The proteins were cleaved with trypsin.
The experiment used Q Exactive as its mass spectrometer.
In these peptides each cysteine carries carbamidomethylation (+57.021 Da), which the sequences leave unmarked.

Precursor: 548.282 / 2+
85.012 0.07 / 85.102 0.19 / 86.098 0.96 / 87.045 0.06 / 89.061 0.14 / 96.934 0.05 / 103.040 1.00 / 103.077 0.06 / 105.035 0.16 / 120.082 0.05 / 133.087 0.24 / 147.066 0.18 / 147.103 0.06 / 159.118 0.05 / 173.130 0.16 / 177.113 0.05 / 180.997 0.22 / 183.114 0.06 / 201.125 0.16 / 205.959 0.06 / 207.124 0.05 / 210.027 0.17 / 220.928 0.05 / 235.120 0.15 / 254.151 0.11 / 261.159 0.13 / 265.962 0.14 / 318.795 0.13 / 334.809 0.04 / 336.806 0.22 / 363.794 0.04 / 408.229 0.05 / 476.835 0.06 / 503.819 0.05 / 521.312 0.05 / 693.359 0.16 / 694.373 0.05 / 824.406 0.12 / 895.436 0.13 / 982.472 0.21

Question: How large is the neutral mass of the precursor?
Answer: 1094.549 Da, obtained as 2 × (m/z − 1.00728).

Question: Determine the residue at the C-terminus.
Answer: Lysine, written K.

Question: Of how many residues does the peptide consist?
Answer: Peptide length = 10 residues.

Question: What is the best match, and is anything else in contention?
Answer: ISAMGDLFNK
ID confidence: high
Alternative assignments: none close

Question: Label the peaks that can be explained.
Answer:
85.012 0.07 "n/a" / 85.102 0.19 "n/a" / 86.098 0.96 "imm. L/I" / 87.045 0.06 "n/a" / 89.061 0.14 "n/a" / 96.934 0.05 "n/a" / 103.040 1.00 "n/a" / 103.077 0.06 "n/a" / 105.035 0.16 "n/a" / 120.082 0.05 "imm. F" / 133.087 0.24 "n/a" / 147.066 0.18 "n/a" / 147.103 0.06 "n/a" / 159.118 0.05 "n/a" / 173.130 0.16 "a2" / 177.113 0.05 "n/a" / 180.997 0.22 "n/a" / 183.114 0.06 "b2-H2O" / 201.125 0.16 "b2" / 205.959 0.06 "n/a" / 207.124 0.05 "n/a" / 210.027 0.17 "n/a" / 220.928 0.05 "n/a" / 235.120 0.15 "n/a" / 254.151 0.11 "b3-H2O" / 261.159 0.13 "y2" / 265.962 0.14 "n/a" / 318.795 0.13 "n/a" / 334.809 0.04 "n/a" / 336.806 0.22 "n/a" / 363.794 0.04 "n/a" / 408.229 0.05 "y3" / 476.835 0.06 "n/a" / 503.819 0.05 "n/a" / 521.312 0.05 "y4" / 693.359 0.16 "y6" / 694.373 0.05 "n/a" / 824.406 0.12 "y7" / 895.436 0.13 "y8" / 982.472 0.21 "y9"

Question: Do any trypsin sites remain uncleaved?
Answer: Missed cleavages: none.

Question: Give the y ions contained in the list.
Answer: y2, y3, y4, y6, y7, y8 and y9.